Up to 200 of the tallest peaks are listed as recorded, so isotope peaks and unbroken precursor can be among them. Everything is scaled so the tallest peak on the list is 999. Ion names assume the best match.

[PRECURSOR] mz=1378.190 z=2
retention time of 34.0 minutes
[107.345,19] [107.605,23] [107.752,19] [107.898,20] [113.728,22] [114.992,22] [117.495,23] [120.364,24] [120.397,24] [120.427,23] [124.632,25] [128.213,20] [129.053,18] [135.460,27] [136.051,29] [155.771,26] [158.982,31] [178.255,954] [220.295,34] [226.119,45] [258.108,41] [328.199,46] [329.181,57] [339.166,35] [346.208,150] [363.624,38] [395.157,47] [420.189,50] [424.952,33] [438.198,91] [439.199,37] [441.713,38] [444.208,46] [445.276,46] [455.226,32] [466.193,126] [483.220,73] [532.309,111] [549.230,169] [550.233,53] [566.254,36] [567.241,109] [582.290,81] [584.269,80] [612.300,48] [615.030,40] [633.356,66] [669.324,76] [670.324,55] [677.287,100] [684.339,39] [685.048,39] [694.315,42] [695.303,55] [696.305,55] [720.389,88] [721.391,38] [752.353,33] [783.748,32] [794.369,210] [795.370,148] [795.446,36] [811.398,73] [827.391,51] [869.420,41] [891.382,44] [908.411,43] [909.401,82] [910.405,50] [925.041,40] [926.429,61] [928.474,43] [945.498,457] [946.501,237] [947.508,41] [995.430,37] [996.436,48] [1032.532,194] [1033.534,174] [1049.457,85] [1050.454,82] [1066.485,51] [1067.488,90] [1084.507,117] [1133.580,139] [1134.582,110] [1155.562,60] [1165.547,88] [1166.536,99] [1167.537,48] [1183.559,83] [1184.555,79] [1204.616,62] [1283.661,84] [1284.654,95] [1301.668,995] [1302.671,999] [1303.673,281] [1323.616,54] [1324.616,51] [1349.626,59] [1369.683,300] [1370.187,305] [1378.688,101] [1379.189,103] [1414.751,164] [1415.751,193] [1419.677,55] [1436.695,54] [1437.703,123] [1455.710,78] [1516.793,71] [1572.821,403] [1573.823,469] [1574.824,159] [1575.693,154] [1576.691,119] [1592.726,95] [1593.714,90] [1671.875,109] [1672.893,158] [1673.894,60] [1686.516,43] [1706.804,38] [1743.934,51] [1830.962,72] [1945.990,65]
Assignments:
| m/z | ion |
|---|---|
| 226.12 | int PQ |
| 258.11 | b2 |
| 328.20 | y3-H2O |
| 329.18 | y3-NH3 |
| 346.21 | y3 |
| 395.16 | b4-NH3 |
| 444.21 | int TQVD |
| 445.28 | y4 |
| 455.23 | a5 |
| 466.19 | b5-NH3 |
| 483.22 | b5 |
| 532.31 | y5 |
| 566.25 | b6-H2O |
| 567.24 | b6-NH3 |
| 582.29 | int PATSPQ |
| 584.27 | b6 |
| 612.30 | int PATQVD |
| 633.36 | y6 |
| 694.32 | b7-H2O |
| 695.30 | b7-NH3 |
| 720.39 | y7 |
| 721.39 | y7+i |
| 794.37 | b8-NH3 |
| 795.37 | b8-NH3+i |
| 811.40 | b8 |
| 908.41 | b9-H2O |
| 909.40 | b9-NH3 |
| 910.41 | b9-NH3+i |
| 926.43 | b9 |
| 928.47 | y9-NH3 |
| 945.50 | y9 |
| 946.50 | y9+i |
| 947.51 | y9+2i |
| 1032.53 | y10 |
| 1033.53 | y10+i |
| 1066.49 | b11-H2O |
| 1133.58 | y11 |
| 1134.58 | y11+i |
| 1155.56 | a12 |
| 1165.55 | b12-H2O |
| 1166.54 | b12-NH3 |
| 1167.54 | b12-NH3+i |
| 1183.56 | b12 |
| 1184.56 | b12+i |
| 1204.62 | y12 |
| 1283.66 | y13-H2O |
| 1284.65 | y13-NH3 |
| 1301.67 | y13 |
| 1302.67 | y13+i |
| 1303.67 | y13+2i |
| 1323.62 | b14-H2O |
| 1324.62 | b14-H2O+i |
| 1369.68 | precursor-NH3²⁺ |
| 1370.19 | precursor-NH3²⁺+i |
| 1414.75 | y14 |
| 1415.75 | y14+i |
| 1436.70 | b15-H2O |
| 1572.82 | y16 |
| 1573.82 | y16+i |
| 1574.82 | y16+2i |
Match: QEGPATQVDSAVGTLPATSPQSTSVQAK
Match confidence: 99%
Other possibilities: none found
Chemical formula: C115H191N33O45 | Calculated monoisotopic mass: 2754.3672 Da | Matched intensity: 65% | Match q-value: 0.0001 | From protein: Isoform 6 of Treacle protein (TCOF1, Q13428-6) | Position in protein: 1055-1082 | Species: Homo sapiens | Neutral mass: 2754.365 Da

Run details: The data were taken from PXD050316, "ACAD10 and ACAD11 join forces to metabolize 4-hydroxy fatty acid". Sampled organism(s): Homo sapiens. The digestion used trypsin. The instrument was Orbitrap Fusion Lumos, and the fragmentation method was HCD.